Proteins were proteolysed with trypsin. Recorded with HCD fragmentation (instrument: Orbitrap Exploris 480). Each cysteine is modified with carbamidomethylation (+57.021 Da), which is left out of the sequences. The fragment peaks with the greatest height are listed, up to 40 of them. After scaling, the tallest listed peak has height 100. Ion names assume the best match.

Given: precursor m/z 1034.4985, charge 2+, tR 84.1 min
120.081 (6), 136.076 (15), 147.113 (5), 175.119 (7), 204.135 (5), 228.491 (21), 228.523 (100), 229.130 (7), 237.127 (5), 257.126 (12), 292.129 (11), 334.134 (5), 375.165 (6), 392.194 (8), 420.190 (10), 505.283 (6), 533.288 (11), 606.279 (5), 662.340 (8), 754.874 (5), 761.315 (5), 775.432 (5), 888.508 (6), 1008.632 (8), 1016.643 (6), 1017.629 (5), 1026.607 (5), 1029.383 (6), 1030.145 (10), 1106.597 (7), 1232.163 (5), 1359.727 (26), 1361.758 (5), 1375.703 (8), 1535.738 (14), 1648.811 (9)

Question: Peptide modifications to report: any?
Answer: No modifications to list.

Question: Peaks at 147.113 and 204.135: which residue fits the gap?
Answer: The step is 57.022; glycine (G) has residue mass 57.021 and matches it.

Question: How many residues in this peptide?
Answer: 20 residues in total.

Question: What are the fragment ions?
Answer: 136.076 (immonium Y) | 147.113 (y1) | 204.135 (y2) | 229.130 (a4) | 257.126 (b4) | 292.129 (int. GAY) | 392.194 (a5) | 420.190 (b5) | 533.288 (y5) | 662.340 (y6) | 775.432 (y7) | 888.508 (y8) | 1375.703 (y13) | 1535.738 (y14) | 1648.811 (y15)

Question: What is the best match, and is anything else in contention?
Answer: GAGAYICGEETALIESIEGK
Probability: 0.99

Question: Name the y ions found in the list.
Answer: y1, y2, y5, y6, y7, y8, y13, y14 and y15.